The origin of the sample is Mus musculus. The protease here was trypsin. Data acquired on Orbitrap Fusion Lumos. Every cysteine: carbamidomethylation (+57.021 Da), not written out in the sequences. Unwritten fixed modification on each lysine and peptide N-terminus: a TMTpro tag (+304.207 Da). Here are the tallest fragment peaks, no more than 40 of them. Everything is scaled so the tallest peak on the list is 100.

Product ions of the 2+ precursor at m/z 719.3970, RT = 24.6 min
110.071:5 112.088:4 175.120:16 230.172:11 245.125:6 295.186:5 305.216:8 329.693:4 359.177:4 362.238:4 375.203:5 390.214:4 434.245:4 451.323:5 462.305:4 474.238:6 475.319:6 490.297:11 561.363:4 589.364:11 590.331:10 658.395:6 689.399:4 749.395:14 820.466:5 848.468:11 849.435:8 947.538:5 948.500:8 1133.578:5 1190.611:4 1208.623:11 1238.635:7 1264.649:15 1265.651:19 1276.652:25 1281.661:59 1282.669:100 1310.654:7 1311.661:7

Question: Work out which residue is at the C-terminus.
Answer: R = arginine.

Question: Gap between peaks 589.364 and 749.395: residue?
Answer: A gap of 160.031 fits cysteine (C) with carbamidomethylation, residue mass 160.031.

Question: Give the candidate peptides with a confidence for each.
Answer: GQVCVVTGASR
Estimated probability: 99%

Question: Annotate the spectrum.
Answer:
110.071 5 ?
112.088 4 immonium R-NH3
175.120 16 y1
230.172 11 ?
245.125 6 y2-NH3
295.186 5 ?
305.216 8 intact tag
329.693 4 ?
359.177 4 internal VCV
362.238 4 b1
375.203 5 ?
390.214 4 y4
434.245 4 ?
451.323 5 ?
462.305 4 a2
474.238 6 y5-NH3
475.319 6 ?
490.297 11 b2
561.363 4 ?
589.364 11 b3
590.331 10 y6
658.395 6 ?
689.399 4 y7
749.395 14 b4
820.466 5 ?
848.468 11 b5
849.435 8 y8
947.538 5 b6
948.500 8 y9
1133.578 5 ?
1190.611 4 ?
1208.623 11 ?
1238.635 7 ?
1264.649 15 ?
1265.651 19 ?
1276.652 25 ?
1281.661 59 ?
1282.669 100 ?
1310.654 7 ?
1311.661 7 ?

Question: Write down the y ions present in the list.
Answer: y1, y4, y6, y7, y8 and y9.